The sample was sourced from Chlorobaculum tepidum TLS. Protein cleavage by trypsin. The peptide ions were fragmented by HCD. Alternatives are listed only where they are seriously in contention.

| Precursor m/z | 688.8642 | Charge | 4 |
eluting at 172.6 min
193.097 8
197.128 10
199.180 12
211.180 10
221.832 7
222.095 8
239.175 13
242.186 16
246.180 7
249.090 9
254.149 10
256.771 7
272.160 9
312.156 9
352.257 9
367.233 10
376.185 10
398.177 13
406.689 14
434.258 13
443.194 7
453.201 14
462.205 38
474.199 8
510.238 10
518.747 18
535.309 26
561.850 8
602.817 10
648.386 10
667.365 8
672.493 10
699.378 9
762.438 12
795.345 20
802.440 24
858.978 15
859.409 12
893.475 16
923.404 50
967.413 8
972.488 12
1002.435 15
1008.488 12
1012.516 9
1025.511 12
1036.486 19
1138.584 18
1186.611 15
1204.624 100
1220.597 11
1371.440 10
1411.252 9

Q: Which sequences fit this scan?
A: M(ox)TDRFQQLLASIKPVDMNLTSTVK, 0.99

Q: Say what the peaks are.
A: y(2) 246.180; y(4) 434.258; y(5) 535.309; y(6) 648.386; y(7) 762.438; y(8) 893.475; y(11) 1204.624; y(11)^2+ 602.817; y(15)^2+ 802.440; y(16)^2+ 858.978; b(2) 249.090; b(6) 795.345; b(6)^2+ 398.177; b(7) 923.404; b(7)^2+ 462.205; b(8) 1036.486; b(8)^2+ 518.747; y(11)-H2O 1186.611; b(7)-CH4SO 859.409; b(7)-H2O^2+ 453.201; b(8)-CH4SO 972.488; b(8)-NH3^2+ 510.238; a(8) 1008.488; internal-PV 197.128; internal-IK 242.186; internal-LAS-H2O 254.149; internal-LAS 272.160; internal-PVD 312.156; internal-PVDM 443.194; internal-DMNL 474.199